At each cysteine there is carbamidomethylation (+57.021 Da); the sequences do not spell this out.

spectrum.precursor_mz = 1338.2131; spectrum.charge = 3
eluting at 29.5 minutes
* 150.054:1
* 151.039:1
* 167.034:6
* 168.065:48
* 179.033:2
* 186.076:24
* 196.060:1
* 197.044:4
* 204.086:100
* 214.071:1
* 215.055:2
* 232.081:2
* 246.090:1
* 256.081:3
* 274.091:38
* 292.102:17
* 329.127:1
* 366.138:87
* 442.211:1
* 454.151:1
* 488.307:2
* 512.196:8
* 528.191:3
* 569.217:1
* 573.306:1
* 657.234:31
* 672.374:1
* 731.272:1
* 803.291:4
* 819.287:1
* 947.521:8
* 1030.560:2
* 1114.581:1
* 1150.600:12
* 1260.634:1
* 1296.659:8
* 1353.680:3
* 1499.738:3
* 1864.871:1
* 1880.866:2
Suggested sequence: NMTLLVEK carrying about 3065 Da of N-glycan of unsettled composition (prob. 0.90)
Measured neutral mass: 4011.617 Da
Peak assignments: 168.065 = oxonium HexNAc-2H2O | 186.076 = oxonium HexNAc-H2O | 204.086 = oxonium HexNAc | 246.090 = b(2) | 274.091 = oxonium NeuAc-H2O | 292.102 = oxonium NeuAc | 329.127 = b(3)-H2O | 366.138 = oxonium HexHexNAc | 442.211 = b(4)-H2O | 488.307 = y(4) | 512.196 = oxonium HexHexNAcFuc | 528.191 = oxonium Hex2HexNAc | 573.306 = b(5) | 657.234 = oxonium HexHexNAcNeuAc | 672.374 = b(6) | 947.521 = Y0 | 1150.600 = Y1 | 1296.659 = Y1+Fuc | 1353.680 = Y2 | 1499.738 = Y2+Fuc

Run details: Proteins were cut into peptides with trypsin. The peptide ions were fragmented by HCD.